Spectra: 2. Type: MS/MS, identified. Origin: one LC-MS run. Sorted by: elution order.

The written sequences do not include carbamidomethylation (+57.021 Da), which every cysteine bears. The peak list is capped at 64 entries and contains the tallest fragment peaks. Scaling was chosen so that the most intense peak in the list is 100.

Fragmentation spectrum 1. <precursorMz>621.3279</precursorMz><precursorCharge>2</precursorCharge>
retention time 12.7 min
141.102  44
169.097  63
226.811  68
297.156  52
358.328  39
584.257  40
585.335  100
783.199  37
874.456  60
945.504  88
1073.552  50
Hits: {"PAQASTTPVAGGGK": "probable, 90%"}
Modifications: none | Residues the ladder does not order: P1-A2, S5-T7, P8-K14
Fragment matches: a2 141.102; b2 169.097; b3 297.156; y7 585.335; y10 874.456; y11 945.504; y12 1073.552

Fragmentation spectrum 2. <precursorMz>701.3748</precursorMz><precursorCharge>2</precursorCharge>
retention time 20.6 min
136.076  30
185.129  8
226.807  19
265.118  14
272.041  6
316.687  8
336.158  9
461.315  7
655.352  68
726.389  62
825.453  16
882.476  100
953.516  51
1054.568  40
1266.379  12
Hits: {"IAYTAGVAPASQPR": "confident, 99%"}
Modifications: none | Residues the ladder does not order: I1-A2, P9-R14
Fragment matches: Imm-Y 136.076; b2 185.129; internal YT 265.118; y6 655.352; y7 726.389; y8 825.453; y9 882.476; y10 953.516; y11 1054.568

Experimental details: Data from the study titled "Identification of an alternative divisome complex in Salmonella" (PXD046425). Material from Salmonella enterica subsp. enterica serovar Typhimurium str. SL1344 was analysed. The study asks which proteins form the cell division complex (divisome) in Salmonella Typhimurium, which has two alternative septal penicillin-binding proteins, PBP3 and PBP3SAL. Divisome complexes were pulled down from detergent-solubilised membranes of mutants lacking either PBP3 or PBP3SAL, grown at acidic pH, and identified by proteomics. A wild-type membrane control grown at neutral pH was also prepared. Experimental condition: strain: SL1344; material: membrane protein pull-down; genotype: deletion of PBP3SAL; medium: LB pH 4.6; time: mid-exponential phase; extract: NP-40 solubilised membrane proteins. Digested with trypsin. These spectra were measured on Orbitrap Exploris 240.